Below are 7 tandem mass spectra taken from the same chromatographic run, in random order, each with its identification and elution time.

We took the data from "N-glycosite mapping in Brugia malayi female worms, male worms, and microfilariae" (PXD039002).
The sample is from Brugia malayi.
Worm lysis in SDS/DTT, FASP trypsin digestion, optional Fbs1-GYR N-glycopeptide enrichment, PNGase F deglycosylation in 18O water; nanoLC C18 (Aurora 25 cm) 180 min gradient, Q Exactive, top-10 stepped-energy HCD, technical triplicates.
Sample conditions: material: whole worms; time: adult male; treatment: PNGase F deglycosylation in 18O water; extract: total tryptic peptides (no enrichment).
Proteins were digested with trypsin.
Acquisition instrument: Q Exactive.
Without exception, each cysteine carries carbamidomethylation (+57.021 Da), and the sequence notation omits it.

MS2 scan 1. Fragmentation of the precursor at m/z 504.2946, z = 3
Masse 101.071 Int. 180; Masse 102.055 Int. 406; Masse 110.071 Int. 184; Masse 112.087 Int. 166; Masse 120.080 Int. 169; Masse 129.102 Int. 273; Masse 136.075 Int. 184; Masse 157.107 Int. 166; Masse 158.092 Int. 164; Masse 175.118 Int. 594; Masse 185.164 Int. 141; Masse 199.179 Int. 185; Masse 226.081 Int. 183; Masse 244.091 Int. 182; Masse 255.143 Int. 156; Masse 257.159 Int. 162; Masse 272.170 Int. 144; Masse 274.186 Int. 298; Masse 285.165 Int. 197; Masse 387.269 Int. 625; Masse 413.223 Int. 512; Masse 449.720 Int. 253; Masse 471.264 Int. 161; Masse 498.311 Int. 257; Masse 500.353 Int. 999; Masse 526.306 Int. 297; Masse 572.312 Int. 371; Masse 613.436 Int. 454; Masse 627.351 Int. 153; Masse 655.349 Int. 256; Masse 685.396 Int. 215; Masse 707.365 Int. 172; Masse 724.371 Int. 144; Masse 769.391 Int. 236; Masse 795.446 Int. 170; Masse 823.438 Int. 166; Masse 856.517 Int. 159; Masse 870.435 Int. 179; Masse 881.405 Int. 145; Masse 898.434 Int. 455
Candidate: RQQLENELLIVR 99%
Matched peaks:
500.353  y4
387.269  y3
175.118  y1
413.223  b3
898.434  b7
613.436  y5
102.055  immonium E
274.186  y2
526.306  b4
498.311  a4
655.349  b5
449.720  b7^2+
769.391  b6
285.165  b2
226.081  int. EN-18
244.091  int. EN
101.071  immonium Q
870.435  a7
112.087  immonium R-17
157.107  y1-18
158.092  y1-17
257.159  y2-17
856.517  y7
255.143  b4-17^2+
627.351  a5
881.405  b7-17
Retention time: 152.8 min

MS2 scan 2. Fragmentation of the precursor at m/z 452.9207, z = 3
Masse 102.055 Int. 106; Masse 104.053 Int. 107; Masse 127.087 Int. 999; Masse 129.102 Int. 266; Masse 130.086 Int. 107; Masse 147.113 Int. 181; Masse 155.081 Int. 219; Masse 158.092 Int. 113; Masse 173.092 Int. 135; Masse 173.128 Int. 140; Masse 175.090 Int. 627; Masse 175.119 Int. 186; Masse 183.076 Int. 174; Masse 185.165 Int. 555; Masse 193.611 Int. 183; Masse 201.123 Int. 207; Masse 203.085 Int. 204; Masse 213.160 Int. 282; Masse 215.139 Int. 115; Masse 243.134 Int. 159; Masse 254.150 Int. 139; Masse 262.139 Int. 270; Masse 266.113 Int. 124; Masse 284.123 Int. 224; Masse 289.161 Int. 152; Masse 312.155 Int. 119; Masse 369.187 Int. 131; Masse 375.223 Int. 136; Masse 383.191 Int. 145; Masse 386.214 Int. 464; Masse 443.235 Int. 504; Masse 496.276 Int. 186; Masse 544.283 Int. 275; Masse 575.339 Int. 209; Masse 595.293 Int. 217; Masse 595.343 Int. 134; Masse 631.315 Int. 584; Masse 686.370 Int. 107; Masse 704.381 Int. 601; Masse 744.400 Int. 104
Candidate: VLEATVISTGPGGR 99%
Matched peaks:
631.315  y7
185.165  a2
443.235  y5
386.214  y4
213.160  b2
544.283  y6
175.119  y1
496.276  b5-18
193.611  y4^2+
289.161  y3
595.343  b6-18
369.187  y4-17
158.092  y1-17
102.055  immonium E
744.400  y8
Retention time: 120.0 min

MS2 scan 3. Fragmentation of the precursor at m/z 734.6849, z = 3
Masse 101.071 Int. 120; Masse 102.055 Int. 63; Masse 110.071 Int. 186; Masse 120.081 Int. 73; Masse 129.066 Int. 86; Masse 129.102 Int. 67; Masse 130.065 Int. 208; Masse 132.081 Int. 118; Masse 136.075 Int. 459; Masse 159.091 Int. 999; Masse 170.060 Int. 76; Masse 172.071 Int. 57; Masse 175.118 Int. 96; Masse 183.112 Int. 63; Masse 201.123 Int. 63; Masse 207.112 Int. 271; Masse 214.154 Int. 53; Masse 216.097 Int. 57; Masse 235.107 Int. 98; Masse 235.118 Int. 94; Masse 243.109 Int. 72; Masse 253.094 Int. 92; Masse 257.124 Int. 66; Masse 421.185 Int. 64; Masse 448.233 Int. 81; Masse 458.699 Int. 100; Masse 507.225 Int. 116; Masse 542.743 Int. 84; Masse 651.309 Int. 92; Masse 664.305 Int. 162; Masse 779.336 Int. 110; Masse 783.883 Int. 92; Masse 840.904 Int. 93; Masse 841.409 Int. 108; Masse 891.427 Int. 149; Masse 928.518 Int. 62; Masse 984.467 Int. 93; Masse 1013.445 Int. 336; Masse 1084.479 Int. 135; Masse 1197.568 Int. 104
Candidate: AYWTNGAQILAPHDSEICR 99%
Matched peaks:
159.091  immonium W
136.075  immonium Y
1013.445  y8
207.112  a2
110.071  immonium H
664.305  y5
891.427  y16^2+
1084.479  y9
101.071  immonium Q
507.225  y8^2+
779.336  y6
841.409  y15^2+ 13C
1197.568  y10
458.699  y7^2+
235.107  b2
175.118  y1
235.118  int. PH
840.904  y15^2+
984.467  y17^2+
253.094  int. HD
783.883  y14^2+
129.066  int. GA
542.743  y9^2+
448.233  y3
243.109  int. NGA
257.124  int. GAQ
421.185  b3
102.055  immonium E
172.071  int. NG
216.097  int. TN
Retention time: 148.9 min

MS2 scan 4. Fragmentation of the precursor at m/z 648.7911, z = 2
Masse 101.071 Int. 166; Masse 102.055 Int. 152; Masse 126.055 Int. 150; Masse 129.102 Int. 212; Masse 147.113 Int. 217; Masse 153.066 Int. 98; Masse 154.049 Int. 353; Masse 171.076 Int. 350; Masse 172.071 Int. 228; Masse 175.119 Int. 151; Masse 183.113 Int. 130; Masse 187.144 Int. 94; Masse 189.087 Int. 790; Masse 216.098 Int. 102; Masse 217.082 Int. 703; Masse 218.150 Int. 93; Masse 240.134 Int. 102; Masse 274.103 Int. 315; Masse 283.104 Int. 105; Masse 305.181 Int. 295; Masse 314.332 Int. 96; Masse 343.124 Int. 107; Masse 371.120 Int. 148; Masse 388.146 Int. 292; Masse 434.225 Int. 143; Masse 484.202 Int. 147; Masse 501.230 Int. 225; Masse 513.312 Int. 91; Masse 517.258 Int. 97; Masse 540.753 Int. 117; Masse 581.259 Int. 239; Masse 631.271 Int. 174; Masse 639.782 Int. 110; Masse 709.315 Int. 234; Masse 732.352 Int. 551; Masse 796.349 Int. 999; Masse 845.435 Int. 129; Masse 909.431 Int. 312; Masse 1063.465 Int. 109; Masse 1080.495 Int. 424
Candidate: SEGNLSQM[Oxidation]ESAK 99%
Matched peaks:
796.349  y7
189.087  a2
217.082  b2
732.352  y7-64
1080.495  y10
274.103  b3
909.431  y8
305.181  y3
388.146  b4
581.259  y5
709.315  y6
172.071  int. GN
501.230  b5
147.113  y1
129.102  y1-18
101.071  immonium Q
102.055  immonium E
371.120  b4-17
484.202  b5-17
434.225  y4
845.435  y8-64
540.753  y10^2+
639.782  precursor-18^2+
1063.465  y10-17
216.098  int. SQ
517.258  y5-64
218.150  y2
Retention time: 99.2 min

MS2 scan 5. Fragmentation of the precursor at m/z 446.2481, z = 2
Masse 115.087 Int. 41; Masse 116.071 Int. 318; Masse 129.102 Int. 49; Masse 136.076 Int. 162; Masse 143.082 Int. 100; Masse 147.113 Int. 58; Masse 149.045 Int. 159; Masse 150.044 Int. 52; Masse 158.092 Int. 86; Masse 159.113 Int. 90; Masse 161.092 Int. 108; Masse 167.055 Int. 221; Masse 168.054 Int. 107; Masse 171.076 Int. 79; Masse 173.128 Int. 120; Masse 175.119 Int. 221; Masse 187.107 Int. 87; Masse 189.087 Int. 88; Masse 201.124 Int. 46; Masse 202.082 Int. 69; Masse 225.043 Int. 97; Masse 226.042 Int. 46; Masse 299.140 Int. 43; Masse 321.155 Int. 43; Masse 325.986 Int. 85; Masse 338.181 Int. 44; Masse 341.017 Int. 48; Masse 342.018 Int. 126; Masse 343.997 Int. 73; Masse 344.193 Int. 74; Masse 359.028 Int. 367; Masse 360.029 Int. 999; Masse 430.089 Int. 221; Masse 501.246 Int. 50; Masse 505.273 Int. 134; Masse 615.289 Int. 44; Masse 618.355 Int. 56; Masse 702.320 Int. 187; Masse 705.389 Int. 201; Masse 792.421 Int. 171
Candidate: VSSITQTR 99%
Matched peaks:
175.119  y1
705.389  y6
792.421  y7
505.273  y4
159.113  a2
187.107  b2
158.092  y1-17
344.193  y6-18^2+
618.355  y5
Retention time: 94.4 min

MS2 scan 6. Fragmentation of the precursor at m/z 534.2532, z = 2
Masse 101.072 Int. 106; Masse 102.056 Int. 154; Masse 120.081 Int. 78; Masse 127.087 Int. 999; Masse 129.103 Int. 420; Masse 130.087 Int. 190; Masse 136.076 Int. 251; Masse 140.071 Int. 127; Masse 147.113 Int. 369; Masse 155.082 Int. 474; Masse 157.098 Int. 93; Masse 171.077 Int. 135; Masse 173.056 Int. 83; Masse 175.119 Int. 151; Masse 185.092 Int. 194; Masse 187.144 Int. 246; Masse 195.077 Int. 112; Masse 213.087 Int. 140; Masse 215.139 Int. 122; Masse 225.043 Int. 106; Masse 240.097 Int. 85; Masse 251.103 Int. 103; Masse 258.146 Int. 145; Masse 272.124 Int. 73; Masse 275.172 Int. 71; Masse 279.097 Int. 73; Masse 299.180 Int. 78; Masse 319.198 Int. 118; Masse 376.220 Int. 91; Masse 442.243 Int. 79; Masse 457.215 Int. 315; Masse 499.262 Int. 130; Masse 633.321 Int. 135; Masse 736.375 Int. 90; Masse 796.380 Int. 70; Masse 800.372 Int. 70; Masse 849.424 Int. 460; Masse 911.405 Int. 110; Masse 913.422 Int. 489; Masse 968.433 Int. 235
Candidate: VGDYDAATQK 99%
Matched peaks:
129.103  a2
147.113  y1
136.076  immonium Y
968.433  y9
130.087  y1-17
258.146  y2-17
633.321  y6
911.405  y8
101.072  immonium Q
157.098  b2
376.220  y3
272.124  b3
275.172  y2
796.380  y7
Retention time: 93.3 min

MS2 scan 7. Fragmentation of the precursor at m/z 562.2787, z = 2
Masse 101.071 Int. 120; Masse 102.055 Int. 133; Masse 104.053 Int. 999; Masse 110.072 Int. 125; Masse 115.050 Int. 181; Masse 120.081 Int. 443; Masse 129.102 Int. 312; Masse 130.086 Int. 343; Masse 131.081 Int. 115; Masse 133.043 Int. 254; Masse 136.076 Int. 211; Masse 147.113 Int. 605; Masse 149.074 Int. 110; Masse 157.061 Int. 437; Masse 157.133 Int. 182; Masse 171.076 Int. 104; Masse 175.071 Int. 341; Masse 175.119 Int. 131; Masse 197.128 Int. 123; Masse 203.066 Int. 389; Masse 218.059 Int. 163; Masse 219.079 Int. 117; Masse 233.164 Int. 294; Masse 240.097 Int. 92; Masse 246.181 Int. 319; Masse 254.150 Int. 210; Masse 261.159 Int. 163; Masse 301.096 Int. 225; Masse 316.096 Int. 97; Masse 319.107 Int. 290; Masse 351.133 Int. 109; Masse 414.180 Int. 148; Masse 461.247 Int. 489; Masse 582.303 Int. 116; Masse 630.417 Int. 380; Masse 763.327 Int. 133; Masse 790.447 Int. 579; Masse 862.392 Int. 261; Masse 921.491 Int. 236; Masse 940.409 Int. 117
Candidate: SDMCGTLIVK 99%
Matched peaks:
104.053  immonium M
147.113  y1
790.447  y7
461.247  y8^2+
203.066  b2
630.417  y6
130.086  y1-17
175.071  a2
246.181  y2
129.102  y1-18
319.107  int. CGT
133.043  immonium C(cam)
921.491  y8
301.096  int. CGT-18
218.059  int. CG
316.096  b3-18
Retention time: 121.3 min